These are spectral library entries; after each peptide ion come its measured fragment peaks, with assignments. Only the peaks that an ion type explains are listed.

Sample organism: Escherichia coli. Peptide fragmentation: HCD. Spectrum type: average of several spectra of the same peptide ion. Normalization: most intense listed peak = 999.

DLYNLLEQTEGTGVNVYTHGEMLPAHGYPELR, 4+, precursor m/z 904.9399
288.203 453 y2
392.184 284 b3
417.250 573 y3
436.225 284 y7^2
506.226 454 b4
514.299 312 y4
520.270 460 y9^2
602.279 259 b5-NH3
619.309 658 b5
677.362 336 y5
715.364 179 b6-NH3
734.385 474 y6
735.377 448 y6+i
747.373 224 y20^3
803.900 208 y14^2
854.431 227 y15^2
871.442 284 y7
935.948 465 y16^2
985.480 321 y17^2
1039.535 999 y9
1042.510 582 y18^2
1120.553 407 y20^2
1199.589 526 y22^2
1264.107 208 y23^2
1264.607 422 y23^2+i
1314.628 308 y24^2
1469.719 220 y13
Posterior probability: 0.99

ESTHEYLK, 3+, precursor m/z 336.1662
102.055 218 a1
110.072 999 imm. H
129.102 979 y1-H2O
130.086 823 y1-NH3
136.076 672 imm. Y
147.113 840 y1
189.087 74 a2
199.071 106 b2-H2O
211.120 51 TH-CO internal
221.103 57 TH-H2O internal
239.114 340 TH internal
249.099 70 HE-H2O internal
260.197 260 y2
265.118 79 EY-CO internal
267.109 175 HE internal
293.113 91 EY internal
293.149 86 y7^3
308.135 57 STH-H2O internal
326.146 77 STH internal
345.184 564 y5^2
368.157 153 THE internal
386.703 123 y6-H2O^2
395.708 292 y6^2
412.161 128 HEY-H2O internal
423.260 119 y3
430.169 133 HEY internal
430.219 84 y7-H2O^2
437.177 198 b4-H2O
439.224 169 y7^2
455.188 152 b4
531.220 86 THEY internal
534.295 110 y4-H2O
543.256 74 HEYL internal
552.303 210 y4
566.220 187 b5-H2O
689.362 148 y5
Posterior probability: 0.99